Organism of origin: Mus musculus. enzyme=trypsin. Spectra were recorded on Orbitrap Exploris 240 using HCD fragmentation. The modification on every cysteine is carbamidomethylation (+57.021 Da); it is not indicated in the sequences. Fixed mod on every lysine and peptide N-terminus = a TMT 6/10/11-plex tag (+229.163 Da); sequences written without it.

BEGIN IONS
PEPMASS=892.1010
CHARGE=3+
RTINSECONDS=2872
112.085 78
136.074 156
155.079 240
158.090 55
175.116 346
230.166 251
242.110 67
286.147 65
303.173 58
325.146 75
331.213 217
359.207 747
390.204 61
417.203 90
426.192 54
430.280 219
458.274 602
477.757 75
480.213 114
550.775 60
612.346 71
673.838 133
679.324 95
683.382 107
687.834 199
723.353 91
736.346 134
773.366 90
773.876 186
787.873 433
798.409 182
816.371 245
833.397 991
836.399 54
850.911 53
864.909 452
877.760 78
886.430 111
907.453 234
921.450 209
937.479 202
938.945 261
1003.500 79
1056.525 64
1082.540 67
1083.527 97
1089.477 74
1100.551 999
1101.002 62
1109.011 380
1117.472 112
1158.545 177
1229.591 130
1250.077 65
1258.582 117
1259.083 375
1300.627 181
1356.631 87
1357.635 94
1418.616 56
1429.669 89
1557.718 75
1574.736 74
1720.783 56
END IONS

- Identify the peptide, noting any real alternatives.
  {"EVPGADRYQEAEPGIPGSTTSQR": 0.99}

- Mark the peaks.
  112.085 (R-NH3 immonium), 136.074 (Y immonium), 155.079 (internal PG), 158.090 (y1-NH3), 175.116 (y1), 230.166 (intact tag), 242.110 (internal PGS), 286.147 (y2-NH3), 303.173 (y2), 331.213 (a1), 359.207 (b1), 390.204 (y3), 417.203 (y8²⁺), 430.280 (a2), 458.274 (b2), 477.757 (b7²⁺), 550.775 (b8-NH3²⁺), 612.346 (b4), 679.324 (y6), 683.382 (b5), 687.834 (b10²⁺), 723.353 (b11²⁺), 736.346 (y7), 787.873 (b12²⁺), 798.409 (b6), 816.371 (y8-NH3), 833.397 (y8), 836.399 (b13²⁺), 864.909 (b14²⁺), 886.430 (precursor-NH3³⁺), 921.450 (b15²⁺), 937.479 (b7-NH3), 938.945 (y17²⁺), 1003.500 (y10), 1082.540 (y11-H2O), 1083.527 (y11-NH3), 1100.551 (y11), 1109.011 (y21²⁺), 1158.545 (y22²⁺), 1229.591 (y12), 1300.627 (y13), 1357.635 (b10-NH3), 1429.669 (y14), 1557.718 (b12-NH3), 1574.736 (b12), 1720.783 (y16)

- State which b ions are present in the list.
  b1, b2, b4, b5, b6, b7, b10, b11, b12, b13, b14 and b15.

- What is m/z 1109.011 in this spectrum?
  m/z 1109.011 corresponds to y21²⁺, i.e. the last 21 residues (PGADRYQEAEPGIPGSTTSQR), charge 2+.

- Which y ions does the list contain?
  y1, y2, y3, y6, y7, y8, y10, y11, y12, y13, y14, y16, y17, y21 and y22.

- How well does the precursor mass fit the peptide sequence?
  -14.4 ppm, based on a calculated m/z of 892.1139.